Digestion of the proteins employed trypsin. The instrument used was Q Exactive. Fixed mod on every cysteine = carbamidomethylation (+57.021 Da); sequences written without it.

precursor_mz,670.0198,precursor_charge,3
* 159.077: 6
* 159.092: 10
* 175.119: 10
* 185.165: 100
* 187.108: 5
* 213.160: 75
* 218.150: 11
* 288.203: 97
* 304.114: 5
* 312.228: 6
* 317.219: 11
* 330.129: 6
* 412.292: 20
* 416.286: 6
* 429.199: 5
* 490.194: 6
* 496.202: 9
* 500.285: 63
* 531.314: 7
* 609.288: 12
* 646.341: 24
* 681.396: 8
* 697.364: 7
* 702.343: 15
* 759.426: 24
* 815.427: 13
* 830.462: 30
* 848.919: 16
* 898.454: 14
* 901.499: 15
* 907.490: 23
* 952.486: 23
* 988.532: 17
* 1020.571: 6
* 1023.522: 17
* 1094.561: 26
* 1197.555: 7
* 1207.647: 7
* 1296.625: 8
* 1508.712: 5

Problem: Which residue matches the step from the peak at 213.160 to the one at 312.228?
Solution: Peak-to-peak difference 99.068; matches valine (V), residue mass 99.068.

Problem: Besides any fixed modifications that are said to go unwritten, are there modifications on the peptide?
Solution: Nope.

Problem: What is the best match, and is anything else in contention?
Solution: VLVSTDWLAAHLSDPDLR, probability 99%

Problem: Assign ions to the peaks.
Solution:
| m/z | ion |
|---|---|
| 175.119 | y1 +R |
| 288.203 | y2 +L |
| 500.285 | y4 +PD |
| 702.343 | y6 +SD |
| 815.427 | y7 +L |
| 952.486 | y8 +H |
| 1023.522 | y9 +A |
| 1094.561 | y10 +A |
| 1207.647 | y11 +L |
| 848.919 | y15^2+ |
| 898.454 | y16^2+ +V |
| 213.160 | b2 +VL |
| 312.228 | b3 +V |
| 185.165 | a2 |
| 187.108 | internal VS |
| 304.114 | internal STD |
| 490.194 | internal STDW |
| 159.092 | imm(W) |
Apparently also in the isolation window: KLGLPDGPELSAAIDDVVAK/3 at m/z 670.04, with y2 218.150, y3 317.219, b4 412.292, y4 416.286, y5 531.314, y6 646.341, b7 681.396, y7 759.426, y8 830.462, y9 901.499, b9 907.490, y10 988.532, b10 1020.571